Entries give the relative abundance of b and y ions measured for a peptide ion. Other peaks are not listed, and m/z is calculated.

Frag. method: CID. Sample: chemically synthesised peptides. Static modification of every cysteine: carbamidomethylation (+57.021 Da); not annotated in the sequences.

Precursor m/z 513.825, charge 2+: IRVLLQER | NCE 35
175.119 <31%> [y1], 270.192 <22%> [b2], 298.218 <1%> [b5(2+)], 304.162 <5%> [y2],
329.698 <1%> [y5(2+)], 362.247 <2%> [b6(2+)], 369.261 <7%> [b3], 379.232 <1%> [y6(2+)],
426.769 <1%> [b7(2+)], 432.220 <13%> [y3], 457.283 <13%> [y7(2+)], 482.345 <18%> [b4],
545.304 <22%> [y4], 595.429 <29%> [b5], 658.388 <39%> [y5], 723.488 <36%> [b6],
757.457 <100%> [y6], 852.530 <77%> [b7], 913.558 <1%> [y7]

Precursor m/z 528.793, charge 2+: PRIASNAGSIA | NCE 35
203.139 <20%> [y2], 254.161 <7%> [b2], 263.161 <1%> [b5(2+)], 290.171 <3%> [y3],
320.182 <1%> [b6(2+)], 347.193 <6%> [y4], 355.701 <4%> [b7(2+)], 367.245 <5%> [b3],
384.212 <14%> [b8(2+)], 427.728 <69%> [b9(2+)], 438.282 <20%> [b4], 480.267 <1%> [y10(2+)],
484.270 <87%> [b10(2+)], 619.305 <7%> [y7], 639.357 <15%> [b6], 690.342 <1%> [y8],
710.394 <25%> [b7], 767.416 <20%> [b8], 803.426 <4%> [y9], 854.448 <100%> [b9],
959.527 <1%> [y10], 967.532 <2%> [b10]

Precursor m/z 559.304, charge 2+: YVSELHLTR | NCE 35
175.119 <2%> [y1], 263.139 <17%> [b2], 276.167 <9%> [y2], 320.200 <4%> [y5(2+)],
350.171 <3%> [b3], 365.182 <1%> [b6(2+)], 384.722 <1%> [y6(2+)], 389.251 <15%> [y3],
428.238 <74%> [y7(2+)], 477.772 <12%> [y8(2+)], 479.214 <4%> [b4], 526.310 <36%> [y4],
592.298 <3%> [b5], 639.394 <19%> [y5], 729.357 <10%> [b6], 768.436 <10%> [y6],
842.441 <9%> [b7], 855.468 <100%> [y7], 943.488 <3%> [b8], 954.537 <2%> [y8]

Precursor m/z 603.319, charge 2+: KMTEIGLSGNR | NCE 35
175.119 <5%> [y1], 260.143 <12%> [b2], 289.162 <2%> [y2], 302.162 <2%> [b5(2+)],
302.164 <2%> [y6(2+)], 346.183 <11%> [y3], 361.190 <8%> [b3], 387.215 <3%> [b7(2+)],
423.227 <5%> [y8(2+)], 430.731 <6%> [b8(2+)], 433.215 <31%> [y4], 459.242 <9%> [b9(2+)],
490.233 <17%> [b4], 516.263 <10%> [b10(2+)], 539.271 <29%> [y10(2+)], 546.299 <25%> [y5],
603.317 <1%> [b5], 603.321 <1%> [y6], 660.339 <5%> [b6], 716.405 <62%> [y7],
773.423 <18%> [b7], 845.448 <27%> [y8], 860.455 <8%> [b8], 917.476 <3%> [b9],
946.495 <100%> [y9], 1031.519 <11%> [b10], 1077.536 <81%> [y10]

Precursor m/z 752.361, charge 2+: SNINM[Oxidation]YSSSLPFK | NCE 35
294.181 <4%> [y2], 315.166 <6%> [b3], 383.211 <1%> [y7(2+)], 391.234 <100%> [y3],
429.209 <2%> [b4], 504.318 <18%> [y4], 538.260 <2%> [y9(2+)], 576.245 <11%> [b5],
591.350 <10%> [y5], 595.282 <8%> [y10(2+)], 651.824 <40%> [y11(2+)], 678.382 <18%> [y6],
708.845 <3%> [y12(2+)], 739.308 <11%> [b6], 765.414 <34%> [y7], 826.340 <6%> [b7],
913.372 <4%> [b8], 928.477 <31%> [y8], 1000.404 <6%> [b9], 1075.513 <20%> [y9],
1113.488 <41%> [b10], 1189.556 <49%> [y10], 1210.541 <1%> [b11], 1302.640 <7%> [y11],
1357.609 <7%> [b12]

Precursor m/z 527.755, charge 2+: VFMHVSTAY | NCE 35
182.081 <41%> [y1], 247.144 <6%> [b2], 253.118 <12%> [y2], 339.166 <1%> [y6(2+)],
351.176 <1%> [b6(2+)], 354.166 <4%> [y3], 378.185 <1%> [b3], 401.699 <1%> [b7(2+)],
437.218 <17%> [b8(2+)], 441.198 <5%> [y4], 478.221 <1%> [y8(2+)], 515.244 <5%> [b4],
540.266 <2%> [y5], 614.312 <10%> [b5], 677.325 <2%> [y6], 701.344 <10%> [b6],
802.392 <15%> [b7], 808.366 <22%> [y7], 873.429 <100%> [b8], 955.434 <2%> [y8]

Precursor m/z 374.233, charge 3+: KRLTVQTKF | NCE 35
143.105 <1%> [b2(2+)], 166.086 <62%> [y1], 198.118 <1%> [y3(2+)], 199.647 <1%> [b3(2+)],
250.171 <3%> [b4(2+)], 262.147 <30%> [y4(2+)], 285.203 <4%> [b2], 294.181 <13%> [y2],
299.705 <35%> [b5(2+)], 311.682 <15%> [y5(2+)], 362.205 <9%> [y6(2+)], 395.229 <55%> [y3],
398.287 <4%> [b3], 414.259 <9%> [b7(2+)], 418.747 <2%> [y7(2+)], 478.306 <90%> [b8(2+)],
496.798 <16%> [y8(2+)], 499.335 <6%> [b4], 523.287 <100%> [y4], 598.404 <10%> [b5],
622.356 <12%> [y5], 723.404 <1%> [y6], 726.462 <7%> [b6], 827.510 <6%> [b7],
836.488 <1%> [y7]

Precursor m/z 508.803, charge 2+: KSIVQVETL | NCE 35
216.134 <3%> [b2], 233.150 <61%> [y2], 328.211 <3%> [b6(2+)], 329.218 <9%> [b3],
362.192 <18%> [y3], 428.287 <48%> [b4], 443.256 <100%> [b8(2+)], 461.261 <24%> [y4],
556.345 <38%> [b5], 589.319 <33%> [y5], 655.414 <47%> [b6], 688.388 <12%> [y6],
784.456 <95%> [b7], 801.472 <2%> [y7], 885.504 <48%> [b8], 888.504 <1%> [y8]

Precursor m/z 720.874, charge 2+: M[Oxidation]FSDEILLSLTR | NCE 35
276.167 <4%> [y2], 295.111 <6%> [b2], 382.143 <2%> [b3], 389.251 <10%> [y3],
408.271 <1%> [y7(2+)], 476.283 <35%> [y4], 497.170 <4%> [b4], 530.306 <1%> [y9(2+)],
589.367 <31%> [y5], 626.213 <7%> [b5], 647.356 <4%> [y11(2+)], 702.451 <100%> [y6],
739.297 <5%> [b6], 815.535 <9%> [y7], 852.381 <9%> [b7], 944.578 <5%> [y8],
965.465 <16%> [b8], 1052.497 <7%> [b9], 1059.604 <6%> [y9], 1146.636 <11%> [y10],
1165.581 <2%> [b10], 1266.629 <4%> [b11], 1293.705 <3%> [y11]

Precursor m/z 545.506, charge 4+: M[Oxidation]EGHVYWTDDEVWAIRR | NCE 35
166.114 <1%> [y2(2+)], 172.452 <1%> [y4(3+)], 175.119 <4%> [y1], 222.656 <1%> [y3(2+)],
236.086 <1%> [b4(2+)], 258.174 <1%> [y4(2+)], 267.501 <1%> [y6(3+)], 277.085 <3%> [b2],
310.515 <1%> [y7(3+)], 331.220 <2%> [y2], 334.107 <2%> [b3], 351.214 <2%> [y5(2+)],
367.152 <6%> [b6(2+)], 387.200 <4%> [y9(3+)], 400.748 <10%> [y6(2+)], 420.883 <12%> [y10(3+)],
444.304 <5%> [y3], 460.192 <20%> [b7(2+)], 465.269 <15%> [y7(2+)], 471.166 <15%> [b4],
482.909 <13%> [y11(3+)], 510.716 <14%> [b8(2+)], 515.341 <7%> [y4], 522.783 <20%> [y8(2+)],
537.263 <26%> [y12(3+)], 568.229 <4%> [b9(2+)], 570.234 <15%> [b5], 570.286 <15%> [y13(3+)],
580.296 <54%> [y9(2+)], 625.743 <4%> [b10(2+)], 630.820 <100%> [y10(2+)], 634.980 <40%> [y15(3+)],
668.969 <5%> [b16(3+)], 677.994 <33%> [y16(3+)], 690.264 <6%> [b11(2+)], 701.421 <5%> [y5],
723.860 <98%> [y11(2+)], 733.297 <17%> [b6], 800.489 <2%> [y6], 805.392 <24%> [y12(2+)],
832.838 <1%> [b13(2+)], 854.926 <2%> [y13(2+)], 868.357 <1%> [b14(2+)], 919.377 <4%> [b7],
923.455 <2%> [y14(2+)], 929.532 <1%> [y7], 1016.487 <1%> [y16(2+)], 1020.424 <1%> [b8],
1044.558 <1%> [y8]